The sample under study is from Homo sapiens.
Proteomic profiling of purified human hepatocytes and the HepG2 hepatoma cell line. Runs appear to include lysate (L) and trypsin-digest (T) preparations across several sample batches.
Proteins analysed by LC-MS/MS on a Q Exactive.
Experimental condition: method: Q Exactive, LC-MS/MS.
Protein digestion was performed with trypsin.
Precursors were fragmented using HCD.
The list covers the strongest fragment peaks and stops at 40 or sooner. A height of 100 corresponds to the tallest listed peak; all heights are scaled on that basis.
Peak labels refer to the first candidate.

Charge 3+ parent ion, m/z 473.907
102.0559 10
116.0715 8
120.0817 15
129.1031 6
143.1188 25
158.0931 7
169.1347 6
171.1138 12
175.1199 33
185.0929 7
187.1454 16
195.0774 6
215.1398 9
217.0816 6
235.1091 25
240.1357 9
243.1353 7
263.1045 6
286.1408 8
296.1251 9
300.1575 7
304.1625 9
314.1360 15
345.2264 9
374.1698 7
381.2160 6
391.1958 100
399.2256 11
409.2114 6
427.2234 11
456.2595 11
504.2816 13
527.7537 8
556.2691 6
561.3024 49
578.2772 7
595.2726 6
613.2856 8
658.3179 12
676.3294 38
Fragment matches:
a1+: 102.0559
internal-GL-CO: 143.1188
y1-NH3+: 158.0931
internal-GL: 171.1138
y1+: 175.1199
internal-TI-CO: 187.1454
internal-TI: 215.1398
internal-SE: 217.0816
internal-IQ[+0.9840]: 243.1353
internal-GLD: 286.1408
internal-IQ[+0.9840]G: 300.1575
y2+: 304.1625
b3-H2O+: 314.1360
y3-NH3+: 374.1698
y3+: 391.1958
internal-LDGL: 399.2256
b4-H2O+: 427.2234
y4+: 504.2816
b5-H2O+: 556.2691
y5+: 561.3024
b6-H2O+: 613.2856
y6-H2O+: 658.3179
y6+: 676.3294
What it could be:
1. ETTIQ[+0.9840]GLDGLSER: 0.99
PTMs: deamidation on Q5
Molecular formula: C58H98N16O25
Monoisotopic mass: 1418.6889 Da
Bonds covered: 6 of 12
Protein: Fructose-bisphosphate aldolase B (ALDOB, P05062)
Protein positions: 122-134
Order not fixed by the main ion series: E1-L7